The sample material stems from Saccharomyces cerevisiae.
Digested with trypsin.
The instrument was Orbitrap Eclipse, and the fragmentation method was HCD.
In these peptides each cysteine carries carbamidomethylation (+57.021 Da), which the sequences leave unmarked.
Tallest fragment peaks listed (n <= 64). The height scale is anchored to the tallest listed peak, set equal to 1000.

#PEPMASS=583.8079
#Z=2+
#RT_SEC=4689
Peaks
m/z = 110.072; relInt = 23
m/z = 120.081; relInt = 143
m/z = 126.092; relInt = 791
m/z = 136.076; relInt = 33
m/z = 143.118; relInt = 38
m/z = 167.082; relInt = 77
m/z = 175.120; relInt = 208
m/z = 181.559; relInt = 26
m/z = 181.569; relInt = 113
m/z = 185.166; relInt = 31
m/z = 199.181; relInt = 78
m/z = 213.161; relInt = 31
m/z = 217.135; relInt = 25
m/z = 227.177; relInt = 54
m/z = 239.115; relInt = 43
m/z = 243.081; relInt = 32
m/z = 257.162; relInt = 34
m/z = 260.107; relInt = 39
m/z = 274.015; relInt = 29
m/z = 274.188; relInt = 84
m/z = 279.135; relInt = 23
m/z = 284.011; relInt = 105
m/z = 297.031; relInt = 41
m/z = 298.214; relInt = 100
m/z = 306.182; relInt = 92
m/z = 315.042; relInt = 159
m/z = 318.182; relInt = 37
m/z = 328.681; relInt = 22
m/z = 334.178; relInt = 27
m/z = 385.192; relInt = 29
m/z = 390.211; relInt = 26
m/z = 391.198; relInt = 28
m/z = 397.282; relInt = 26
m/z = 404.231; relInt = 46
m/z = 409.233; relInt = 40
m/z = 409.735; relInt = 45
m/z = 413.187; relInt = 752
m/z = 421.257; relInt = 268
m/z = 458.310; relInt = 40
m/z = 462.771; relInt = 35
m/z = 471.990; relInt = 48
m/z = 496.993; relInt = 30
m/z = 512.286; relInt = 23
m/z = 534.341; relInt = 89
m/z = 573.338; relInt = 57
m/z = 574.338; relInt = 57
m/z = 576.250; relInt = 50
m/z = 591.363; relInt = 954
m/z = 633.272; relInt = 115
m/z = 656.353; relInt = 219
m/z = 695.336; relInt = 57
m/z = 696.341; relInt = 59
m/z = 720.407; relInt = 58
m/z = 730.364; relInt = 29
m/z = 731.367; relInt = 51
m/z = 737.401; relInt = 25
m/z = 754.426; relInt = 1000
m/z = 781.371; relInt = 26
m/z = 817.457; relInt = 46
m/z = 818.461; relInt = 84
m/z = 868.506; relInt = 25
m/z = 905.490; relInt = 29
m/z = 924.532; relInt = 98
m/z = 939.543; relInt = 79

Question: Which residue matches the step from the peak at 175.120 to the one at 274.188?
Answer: The residue matching the gap of 99.068 is valine (V), residue mass 99.068.

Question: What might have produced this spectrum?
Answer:
* [-17.0265]-QMK[+42.0106]YGLFVR, 0.99

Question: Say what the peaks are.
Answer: immonium F 120.081, immonium K(ac)-NH3 126.092, immonium Y 136.076, immonium K(ac) 143.118, y1 175.120, b2 243.081, y2-NH3 257.162, y2 274.188, int. K[+42.0106]Y-CO 306.182, int. GLF 318.182, int. K[+42.0106]Y 334.178, a3 385.192, int. K[+42.0106]YG 391.198, y3-NH3 404.231, b3 413.187, y3 421.257, y7 2+ 462.771, y4 534.341, y5-NH3 574.338, b4 576.250, y5 591.363, b5 633.272, y6-NH3 737.401, y6 754.426, y7 924.532
Likely interfering peptide: ILALVPPWTR [z=2] - b2 227.177, b3 298.214, y5 656.353, y7 868.506, y8 939.543